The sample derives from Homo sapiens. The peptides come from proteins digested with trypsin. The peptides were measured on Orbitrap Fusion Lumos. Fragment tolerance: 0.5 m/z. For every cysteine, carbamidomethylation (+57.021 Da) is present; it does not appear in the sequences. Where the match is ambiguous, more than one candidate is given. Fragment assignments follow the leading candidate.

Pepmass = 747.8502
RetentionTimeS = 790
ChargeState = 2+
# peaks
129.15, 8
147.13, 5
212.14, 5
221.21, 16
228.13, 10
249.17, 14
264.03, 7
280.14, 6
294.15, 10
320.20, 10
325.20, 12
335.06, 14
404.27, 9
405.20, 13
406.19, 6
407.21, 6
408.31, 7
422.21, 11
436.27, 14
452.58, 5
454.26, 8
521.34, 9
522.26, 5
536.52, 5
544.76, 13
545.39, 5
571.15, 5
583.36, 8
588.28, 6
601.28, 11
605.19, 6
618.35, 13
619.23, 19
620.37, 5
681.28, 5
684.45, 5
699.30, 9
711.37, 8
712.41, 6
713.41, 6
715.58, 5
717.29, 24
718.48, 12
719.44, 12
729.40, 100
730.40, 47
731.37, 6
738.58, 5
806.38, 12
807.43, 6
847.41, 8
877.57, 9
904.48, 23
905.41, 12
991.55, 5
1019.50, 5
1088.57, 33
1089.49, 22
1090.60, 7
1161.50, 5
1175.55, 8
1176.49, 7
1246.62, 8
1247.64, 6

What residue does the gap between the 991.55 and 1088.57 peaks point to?
For a gap of 97.02, the match is proline (P), with residue mass 97.05.

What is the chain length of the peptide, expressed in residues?
It has 16 residues.

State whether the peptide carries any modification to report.
The answer is no.

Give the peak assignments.
404.27 y4, 806.38 y9, 877.57 y10 +A, 991.55 y11 +N, 1088.57 y12 +P, 544.76 y12++, 1175.55 y13 +S, 588.28 y13++, 1246.62 y14 +A, 249.17 b2 +TF, 320.20 b3 +A, 407.21 b4 +S, 618.35 b6 +PN, 228.13 y2-H2O, 601.28 b6-NH3, 221.21 a2, 807.43 y9 iso1, 1089.49 y12 iso1, 1176.49 y13 iso1, 1247.64 y14 iso1

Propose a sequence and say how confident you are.
TFASPNASGSGNTGAR (confidence 99%)

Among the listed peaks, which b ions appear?
b2, b3, b4 and b6.